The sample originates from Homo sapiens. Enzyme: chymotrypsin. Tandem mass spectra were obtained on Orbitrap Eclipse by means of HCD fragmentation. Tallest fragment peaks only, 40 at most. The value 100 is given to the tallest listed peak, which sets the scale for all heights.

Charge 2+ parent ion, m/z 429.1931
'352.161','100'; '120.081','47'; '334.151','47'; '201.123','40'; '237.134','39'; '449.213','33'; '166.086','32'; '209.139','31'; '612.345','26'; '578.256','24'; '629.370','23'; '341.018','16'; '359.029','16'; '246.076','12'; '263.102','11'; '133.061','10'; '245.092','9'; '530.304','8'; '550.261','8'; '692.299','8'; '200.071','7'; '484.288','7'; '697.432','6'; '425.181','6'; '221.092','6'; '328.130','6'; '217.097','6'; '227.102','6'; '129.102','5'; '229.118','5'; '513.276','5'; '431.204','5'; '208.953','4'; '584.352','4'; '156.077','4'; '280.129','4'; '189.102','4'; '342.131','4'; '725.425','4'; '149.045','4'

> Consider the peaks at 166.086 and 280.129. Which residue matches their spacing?
Spacing 114.043 -> asparagine (N), residue mass 114.043.

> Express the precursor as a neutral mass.
856.372 Da = 2 × (m/z − 1.00728).

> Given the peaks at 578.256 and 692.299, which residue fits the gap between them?
The observed gap, 114.043, agrees with the residue mass of asparagine (N), 114.043.

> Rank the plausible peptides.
{"HVDPENF": 0.99}

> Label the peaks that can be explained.
120.081: Imm-F, 166.086: y1, 209.139: a2, 227.102: internal PE, 237.134: b2, 263.102: y2-NH3, 280.129: y2, 334.151: b3-H2O, 342.131: internal DPE, 352.161: b3, 431.204: b4-H2O, 449.213: b4, 550.261: a5, 578.256: b5, 692.299: b6

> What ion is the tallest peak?
You are looking at b3 at m/z 352.161, which corresponds to the first 3 residues (HVD), charge 1+.

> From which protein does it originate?
Hemoglobin subunit delta (HBD, P02042), residues 98 to 104 (shared; other genes: 6).

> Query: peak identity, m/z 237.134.
m/z: 237.134 | Ion: b2 | Description: the first 2 residues (HV), charge 1+

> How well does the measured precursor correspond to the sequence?
By calculation the m/z is 429.1930, which means an error of +0.1 ppm.